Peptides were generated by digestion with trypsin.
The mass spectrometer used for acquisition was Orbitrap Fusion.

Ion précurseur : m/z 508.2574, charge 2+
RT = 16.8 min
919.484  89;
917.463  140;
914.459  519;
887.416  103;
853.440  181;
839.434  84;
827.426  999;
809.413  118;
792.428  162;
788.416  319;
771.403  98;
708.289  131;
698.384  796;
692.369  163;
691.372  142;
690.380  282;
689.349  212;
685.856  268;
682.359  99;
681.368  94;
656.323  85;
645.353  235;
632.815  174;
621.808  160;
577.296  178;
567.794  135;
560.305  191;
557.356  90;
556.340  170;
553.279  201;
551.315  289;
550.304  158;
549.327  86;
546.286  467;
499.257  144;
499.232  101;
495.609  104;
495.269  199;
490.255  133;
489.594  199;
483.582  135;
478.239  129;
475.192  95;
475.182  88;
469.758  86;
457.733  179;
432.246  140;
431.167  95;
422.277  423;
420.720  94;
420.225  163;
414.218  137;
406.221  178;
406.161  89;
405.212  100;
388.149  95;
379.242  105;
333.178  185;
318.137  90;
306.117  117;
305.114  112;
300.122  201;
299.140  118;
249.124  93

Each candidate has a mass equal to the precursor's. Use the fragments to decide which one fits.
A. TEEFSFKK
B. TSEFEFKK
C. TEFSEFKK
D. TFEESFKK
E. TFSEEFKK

The peptide is TSEFEFKK (B). Count of matched b and y ions: 3 for A, 7 for B, 4 for C, 4 for D and 5 for E.

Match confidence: almost certain
Peak identities: 827.426 is y6, 698.384 is y5, 914.459 is y7, 422.277 is y3, 551.315 is y4, 457.733 is y7^2, 499.257 is p-18^2, 414.218 is y6^2, 809.413 is y6-18, 405.212 is y6-18^2, 388.149 is internal EFE-18, 406.161 is internal EFE